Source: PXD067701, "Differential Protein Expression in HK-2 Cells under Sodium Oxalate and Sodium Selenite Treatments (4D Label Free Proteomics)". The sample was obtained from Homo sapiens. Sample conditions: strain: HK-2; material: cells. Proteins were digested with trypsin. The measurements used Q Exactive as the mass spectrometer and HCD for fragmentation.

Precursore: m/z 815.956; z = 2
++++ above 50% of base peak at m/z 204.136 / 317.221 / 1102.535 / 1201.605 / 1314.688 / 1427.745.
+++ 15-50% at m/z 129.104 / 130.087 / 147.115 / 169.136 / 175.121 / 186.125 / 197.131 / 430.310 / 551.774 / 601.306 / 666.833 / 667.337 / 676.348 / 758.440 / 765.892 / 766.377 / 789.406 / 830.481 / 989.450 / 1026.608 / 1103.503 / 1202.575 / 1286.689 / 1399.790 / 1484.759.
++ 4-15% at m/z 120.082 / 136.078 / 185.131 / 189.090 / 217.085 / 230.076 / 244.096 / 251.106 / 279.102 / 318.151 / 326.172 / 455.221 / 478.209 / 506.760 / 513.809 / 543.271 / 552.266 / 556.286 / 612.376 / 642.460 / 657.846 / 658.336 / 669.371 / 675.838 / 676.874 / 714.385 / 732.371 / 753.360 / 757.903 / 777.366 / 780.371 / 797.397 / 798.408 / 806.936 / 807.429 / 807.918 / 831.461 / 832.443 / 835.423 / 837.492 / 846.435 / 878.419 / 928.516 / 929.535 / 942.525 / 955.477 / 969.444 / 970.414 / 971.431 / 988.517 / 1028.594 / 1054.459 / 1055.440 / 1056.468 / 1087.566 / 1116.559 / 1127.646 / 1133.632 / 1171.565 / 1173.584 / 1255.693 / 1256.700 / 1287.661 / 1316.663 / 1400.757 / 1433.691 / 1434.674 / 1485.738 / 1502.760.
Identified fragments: 129.104 (y1-H2O+), 130.087 (y1-NH3+), 136.078 (immonium Y), 147.115 (y1+), 186.125 (y2-H2O+), 204.136 (y2+), 244.096 (EN internal), 251.106 (a2+), 279.102 (b2+), 317.221 (y3+), 430.310 (y4+), 551.774 (b9++), 601.306 (b10++), 612.376 (y11++), 642.460 (y6+), 657.846 (b11++), 714.385 (b12++), 758.440 (y13++), 777.366 (b6+), 806.936 (p-H2O++), 807.429 (p-NH3++), 971.431 (b8-H2O+), 989.450 (b8+), 1102.535 (b9+), 1201.605 (b10+), 1286.689 (a11+), 1314.688 (b11+), 1427.745 (b12+), 1484.759 (b13+)
Best hit: DYENVRPDIVLLGK
Confidence in the match: almost certain, 99%
PTMs: none
Chemical formula: C73H119N19O23
Share of listed intensity explained: 52%
Cleavages seen: 10 of 13
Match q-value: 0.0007
Protein: Ornithine aminotransferase, mitochondrial (OAT, P04181)
Protein's organism: Homo sapiens
Specificity: one end was not made by the enzyme
Residues the ladder does not order: N4-R6, P7-D8